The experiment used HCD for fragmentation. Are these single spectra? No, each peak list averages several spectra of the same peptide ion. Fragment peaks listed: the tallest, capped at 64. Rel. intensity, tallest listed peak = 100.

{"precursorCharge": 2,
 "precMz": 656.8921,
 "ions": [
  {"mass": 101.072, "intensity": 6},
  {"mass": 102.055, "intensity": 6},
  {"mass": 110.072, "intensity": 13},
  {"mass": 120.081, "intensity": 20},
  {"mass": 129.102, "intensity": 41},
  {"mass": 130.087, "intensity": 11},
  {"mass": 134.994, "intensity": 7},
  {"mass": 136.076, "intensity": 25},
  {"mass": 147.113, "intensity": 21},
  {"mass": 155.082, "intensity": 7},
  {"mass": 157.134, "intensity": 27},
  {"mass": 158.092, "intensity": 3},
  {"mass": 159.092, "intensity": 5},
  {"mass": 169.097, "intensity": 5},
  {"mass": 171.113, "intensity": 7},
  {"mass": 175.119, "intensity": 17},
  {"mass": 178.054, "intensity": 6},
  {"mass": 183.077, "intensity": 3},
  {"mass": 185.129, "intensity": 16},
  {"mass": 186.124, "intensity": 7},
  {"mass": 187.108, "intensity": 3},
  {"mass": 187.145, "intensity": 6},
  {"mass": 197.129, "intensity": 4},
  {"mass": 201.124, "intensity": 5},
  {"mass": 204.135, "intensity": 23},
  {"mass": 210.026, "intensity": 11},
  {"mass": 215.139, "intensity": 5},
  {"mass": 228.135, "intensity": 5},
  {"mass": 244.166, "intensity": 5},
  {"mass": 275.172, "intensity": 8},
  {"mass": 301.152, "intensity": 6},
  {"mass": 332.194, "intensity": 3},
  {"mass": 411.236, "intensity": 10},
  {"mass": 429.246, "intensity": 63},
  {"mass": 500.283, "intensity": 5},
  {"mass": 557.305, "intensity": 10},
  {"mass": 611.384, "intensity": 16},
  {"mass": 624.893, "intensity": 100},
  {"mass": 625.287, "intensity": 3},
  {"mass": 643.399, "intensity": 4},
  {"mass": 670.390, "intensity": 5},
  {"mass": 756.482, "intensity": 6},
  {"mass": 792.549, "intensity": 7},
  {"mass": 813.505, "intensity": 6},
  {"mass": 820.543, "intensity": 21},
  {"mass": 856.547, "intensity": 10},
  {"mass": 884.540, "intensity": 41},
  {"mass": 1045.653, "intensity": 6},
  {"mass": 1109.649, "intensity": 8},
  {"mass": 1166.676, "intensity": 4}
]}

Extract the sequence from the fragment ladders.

Precursor record: m/z 656.8921 | charge 2+ | neutral mass 1311.770 Da.

y ions read from the C-terminal end; the starting point is water plus a proton (19.018):
y1 147.113: +128.095 = K
y2 204.135: +57.022 = G
y3 275.172: +71.037 = A
y4 332.194: +57.022 = G
y5 429.246: +97.052 = P
y6 500.283: +71.037 = A
y7 557.305: +57.022 = G
y8 670.390: +113.085 = L/I
From the last y ion to the intact peptide (MH+): 642.39 = unidentified residues

With a proton (1.007) as the starting point, the b ladder from the N-terminus reads:
b ion 643.399: +642.392 = unidentified residues
b ion 756.482: +113.083 = L/I
b ion 813.505: +57.023 = G
b ion 884.540: +71.035 = A
b ion 1109.649: +225.109 = tentatively P + Q, order unknown
b ion 1166.676: +57.027 = G
From the final b ion to the whole peptide (MH+ minus water): 128.09 = K

Reading, N- to C-terminus: <642.392>LGAPGAGK (unresolved stretches are given as masses). L = Leu or Ile.

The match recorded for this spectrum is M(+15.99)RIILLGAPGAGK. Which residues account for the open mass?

642.392: M(+15.99)RIIL, 642.389 by calculation
Calculated mass 1311.770 Da; observed 1311.770 Da.

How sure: high, 99%
Identified fragments: 147.113: y1 +K, 204.135: y2 +G, 275.172: y3 +A, 332.194: y4 +G, 429.246: y5 +P, 500.283: y6 +A, 557.305: y7 +G, 670.390: y8 +L, 643.399: b5, 756.482: b6 +L, 813.505: b7 +G, 884.540: b8 +A, 1109.649: b11 +PGA, 1166.676: b12 +G, 129.102: y1-H2O, 130.087: y1-NH3, 186.124: y2-H2O, 187.108: y2-NH3, 820.543: b8-CH4SO, 1045.653: b11-CH4SO, 856.547: a8, 624.893: precursor-CH4SO 2+